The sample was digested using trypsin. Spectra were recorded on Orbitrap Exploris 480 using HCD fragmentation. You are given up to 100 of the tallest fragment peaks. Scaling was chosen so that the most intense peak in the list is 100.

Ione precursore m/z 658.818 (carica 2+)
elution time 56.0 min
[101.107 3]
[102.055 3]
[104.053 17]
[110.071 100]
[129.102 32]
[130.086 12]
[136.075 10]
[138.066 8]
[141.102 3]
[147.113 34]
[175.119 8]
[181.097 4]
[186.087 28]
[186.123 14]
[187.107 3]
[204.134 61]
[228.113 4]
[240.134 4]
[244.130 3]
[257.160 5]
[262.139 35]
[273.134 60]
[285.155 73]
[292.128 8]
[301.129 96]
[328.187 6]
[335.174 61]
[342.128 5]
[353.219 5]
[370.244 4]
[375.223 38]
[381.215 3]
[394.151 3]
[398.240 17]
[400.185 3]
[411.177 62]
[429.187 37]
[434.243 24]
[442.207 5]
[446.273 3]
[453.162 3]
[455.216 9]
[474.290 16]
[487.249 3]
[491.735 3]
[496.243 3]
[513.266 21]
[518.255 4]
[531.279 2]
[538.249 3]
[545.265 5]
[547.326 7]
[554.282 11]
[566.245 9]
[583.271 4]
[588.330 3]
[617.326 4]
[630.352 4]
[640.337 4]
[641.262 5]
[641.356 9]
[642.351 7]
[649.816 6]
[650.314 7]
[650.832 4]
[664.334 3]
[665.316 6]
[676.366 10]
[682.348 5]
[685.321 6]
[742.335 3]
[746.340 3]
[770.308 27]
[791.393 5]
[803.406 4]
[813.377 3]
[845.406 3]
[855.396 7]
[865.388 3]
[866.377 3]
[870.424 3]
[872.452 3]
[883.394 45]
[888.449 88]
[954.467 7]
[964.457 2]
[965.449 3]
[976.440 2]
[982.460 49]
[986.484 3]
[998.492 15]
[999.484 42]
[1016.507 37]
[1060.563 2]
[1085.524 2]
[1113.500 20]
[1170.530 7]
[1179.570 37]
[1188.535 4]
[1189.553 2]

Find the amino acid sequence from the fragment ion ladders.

Precursor neutral mass is 1315.621 Da (m/z 658.818, charge state 2+).

In the y series, reading runs from the C-terminus and begins at water plus a proton (19.018):
y1 147.113: +128.095 = K
y2 204.134: +57.021 = G
y3 335.174: +131.040 = M
y4 434.243: +99.069 = V
y5 547.326: +113.083 = L/I
y6 676.366: +129.040 = E
y7 791.393: +115.027 = D
y8 888.449: +97.056 = P
y9 1016.507: +128.058 = Q
y10 1179.570: +163.063 = Y
From the final y ion to the full peptide (MH+): 137.06 = H

Series: b; read from: N-terminus; start: a proton (1.007):
b2 301.129: +300.122 = perhaps H + Y, or N + W (order unknown)
b3 429.187: +128.058 = Q
b5 641.262: +212.075 = perhaps D + P (order unknown)
b6 770.308: +129.046 = E
b7 883.394: +113.086 = L/I
b8 982.460: +99.066 = V
b9 1113.500: +131.040 = M
b10 1170.530: +57.030 = G
The whole peptide (MH+ - H2O) lies 128.09 above the last b ion, matching K

Answer: the peptide is HYQPDEIVMGK, with calculated mass 1315.623 Da. Caveat: nothing in these steps tells L from I.

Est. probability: 0.99
What each peak is: 110.071 -> H immonium | 301.129 -> b2+ | 888.449 -> y8+ | 411.177 -> b3-H2O+ | 204.134 -> y2+ | 335.174 -> y3+ | 273.134 -> a2+ | 982.460 -> b8+ | 883.394 -> b7+ | 999.484 -> y9-NH3+ | 429.187 -> b3+ | 1016.507 -> y9+ | 1179.570 -> y10+ | 147.113 -> y1+ | 129.102 -> y1-H2O+ | 770.308 -> b6+ | 434.243 -> y4+ | 1113.500 -> b9+ | 104.053 -> M immonium | 998.492 -> y9-H2O+ | 186.123 -> y2-H2O+ | 130.086 -> y1-NH3+ | 554.282 -> int(PDEIV) | 676.366 -> y6+ | 136.075 -> Y immonium | 455.216 -> int(PDEI) | 292.128 -> int(YQ) | 1170.530 -> b10+ | 855.396 -> a7+ | 650.314 -> parent-H2O++ M+1 | 954.467 -> a8+ | 547.326 -> y5+ | 649.816 -> parent-H2O++ | 685.321 -> int(PDEIVM) | 342.128 -> int(PDE) | 791.393 -> y7+ | 641.262 -> b5+ | 102.055 -> E immonium | 491.735 -> b8++ | 865.388 -> b7-H2O+ | 101.107 -> K immonium | 187.107 -> y2-NH3+ | 964.457 -> b8-H2O+